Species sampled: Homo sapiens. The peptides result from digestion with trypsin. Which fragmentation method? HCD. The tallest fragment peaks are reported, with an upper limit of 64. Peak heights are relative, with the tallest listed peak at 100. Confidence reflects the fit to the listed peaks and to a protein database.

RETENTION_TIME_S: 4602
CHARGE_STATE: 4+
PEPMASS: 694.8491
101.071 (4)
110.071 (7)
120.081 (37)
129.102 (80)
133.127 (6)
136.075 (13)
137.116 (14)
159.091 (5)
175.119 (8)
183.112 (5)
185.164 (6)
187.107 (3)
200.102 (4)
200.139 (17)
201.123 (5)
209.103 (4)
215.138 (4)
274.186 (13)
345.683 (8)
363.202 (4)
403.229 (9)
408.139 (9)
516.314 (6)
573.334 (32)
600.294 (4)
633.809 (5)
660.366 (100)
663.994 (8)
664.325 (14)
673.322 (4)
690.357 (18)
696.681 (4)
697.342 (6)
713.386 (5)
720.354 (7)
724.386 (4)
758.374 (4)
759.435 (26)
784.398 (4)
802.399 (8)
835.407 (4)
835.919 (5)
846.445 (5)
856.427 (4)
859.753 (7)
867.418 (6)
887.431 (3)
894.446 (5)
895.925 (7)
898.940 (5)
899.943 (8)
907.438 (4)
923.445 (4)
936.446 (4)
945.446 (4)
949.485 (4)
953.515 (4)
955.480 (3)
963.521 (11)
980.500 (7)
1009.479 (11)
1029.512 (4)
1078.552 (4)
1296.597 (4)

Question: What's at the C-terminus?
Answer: Arginine, R.

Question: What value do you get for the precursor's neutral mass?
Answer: (m/z − 1.00728) × 4 = 2775.367 Da.

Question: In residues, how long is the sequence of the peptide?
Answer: It contains 24 residues.

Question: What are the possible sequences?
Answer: AKYDEIFLKTDKDMDGFVSGLEVR [firm]

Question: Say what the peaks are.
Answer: y1 +R = 175.119; y2 +V = 274.186; y3 +E = 403.229; y4 +L = 516.314; y5 +G = 573.334; y6 +S = 660.366; y7 +V = 759.435; y9 +GF = 963.521; y10 +D = 1078.552; y16^2+ = 898.940; y17^2+ +L = 955.480; y22^3+ = 859.753; b2 +AK = 200.139; b3 +Y = 363.202; b6 +DEI = 720.354; b7 +F = 867.418; b8 +L = 980.500; b13^2+ = 784.398; b15^2+ +MD = 907.438; b17^2+ +GF = 1009.479; b17^3+ = 673.322; b2-17 = 183.112; VS internal = 187.107; YDE internal = 408.139; imm F = 120.081; imm Y = 136.075

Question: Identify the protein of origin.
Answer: Epidermal growth factor receptor substrate 15 (EPS15, P42566), residues 226 to 249.

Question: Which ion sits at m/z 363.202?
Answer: m/z 363.202 is identified as b3, representing the first 3 residues (AKY), charge 1+.

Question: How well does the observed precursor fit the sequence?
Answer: The expected m/z is 694.8520, making the error -4.2 ppm.